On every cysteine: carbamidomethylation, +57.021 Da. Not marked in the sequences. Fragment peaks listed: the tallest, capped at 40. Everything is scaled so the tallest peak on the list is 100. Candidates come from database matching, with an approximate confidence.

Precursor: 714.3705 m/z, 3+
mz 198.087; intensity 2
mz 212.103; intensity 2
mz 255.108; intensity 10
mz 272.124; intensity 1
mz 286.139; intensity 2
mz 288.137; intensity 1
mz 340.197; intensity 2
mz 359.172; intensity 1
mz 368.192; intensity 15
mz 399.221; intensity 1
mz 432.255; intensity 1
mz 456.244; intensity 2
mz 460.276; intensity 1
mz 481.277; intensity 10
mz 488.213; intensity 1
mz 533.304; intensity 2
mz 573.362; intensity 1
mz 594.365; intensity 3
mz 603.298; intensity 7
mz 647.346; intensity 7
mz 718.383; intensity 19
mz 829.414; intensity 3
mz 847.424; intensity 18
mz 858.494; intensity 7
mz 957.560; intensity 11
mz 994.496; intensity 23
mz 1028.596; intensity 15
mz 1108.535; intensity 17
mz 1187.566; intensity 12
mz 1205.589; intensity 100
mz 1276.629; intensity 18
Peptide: [Carbamyl]-PGGLLLGDVAPNFEANTTVGR
Est. probability: 0.85
Formula: C93H149N27O31 | Calculated monoisotopic mass: 2140.0913 Da | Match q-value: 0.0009 | Protein match: Peroxiredoxin-6 (PRDX6, P30041) | Location: 2-22 | Order taken from the database: P1-G2, G7-V9, T18-R21
Fragment assignments: {"y4": 432.255, "y5": 533.304, "y6": 647.346, "y7": 718.383, "y8": 847.424, "y9": 994.496, "y10": 1108.535, "y11": 1205.589, "y11^2+": 603.298, "y12": 1276.629, "b2": 198.087, "b3": 255.108, "b4": 368.192, "b5": 481.277, "b6": 594.365, "y8-18": 829.414, "a4": 340.197, "internal PN": 212.103, "internal GDV": 272.124, "internal LGD": 286.139, "internal PNF": 359.172, "internal LLGD": 399.221, "internal PNFE": 488.213}

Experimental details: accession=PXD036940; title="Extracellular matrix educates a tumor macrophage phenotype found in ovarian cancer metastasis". Source organism: Homo sapiens. Sample conditions: clinical group: ovarian cancer metastasis; extract: ECM enrichment, urea solubilization, trypsin digest. Digestion: trypsin. Instrument of acquisition: Q Exactive.